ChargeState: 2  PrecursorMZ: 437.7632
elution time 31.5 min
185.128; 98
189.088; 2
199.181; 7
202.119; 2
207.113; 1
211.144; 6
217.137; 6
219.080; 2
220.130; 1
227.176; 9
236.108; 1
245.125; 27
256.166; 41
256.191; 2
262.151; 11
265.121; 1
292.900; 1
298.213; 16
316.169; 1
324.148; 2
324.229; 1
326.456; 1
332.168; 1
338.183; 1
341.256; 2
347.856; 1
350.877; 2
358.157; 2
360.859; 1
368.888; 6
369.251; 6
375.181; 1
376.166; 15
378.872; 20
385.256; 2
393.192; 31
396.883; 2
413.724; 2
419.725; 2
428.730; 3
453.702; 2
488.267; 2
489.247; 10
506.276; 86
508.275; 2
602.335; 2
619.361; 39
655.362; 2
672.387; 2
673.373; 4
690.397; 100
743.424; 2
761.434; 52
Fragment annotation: y(4) 506.28; y(5) +L 619.36; y(6) +A 690.40; y(7) +A 761.43; b(2) +IA 185.13; b(3) +A 256.17; b(4) +L 369.25; y(4)-H2O 488.27; y(4)-NH3 489.25; y(4)-NH3²⁺ 245.13; y(5)-NH3 602.34; y(6)-NH3 673.37; a(4) 341.26
Possible peptides: {"IAALM(ox)LAR": "weak", "IAALLM(ox)AR": "weak"}
Two adjacent residues could be the other way round.
Neutral mass: 873.512 Da

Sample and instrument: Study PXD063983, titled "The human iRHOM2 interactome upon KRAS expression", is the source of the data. The sample originates from Homo sapiens. Sample details: material: cells (anti-HA immunoprecipitate); genotype: HA-iRhom2 wild type; treatment: GFP control; medium: DMEM high glucose with 10% FBS; extract: anti-HA pull-down, on-bead tryptic digest. Proteins were proteolysed with trypsin. Acquired on Q Exactive with HCD.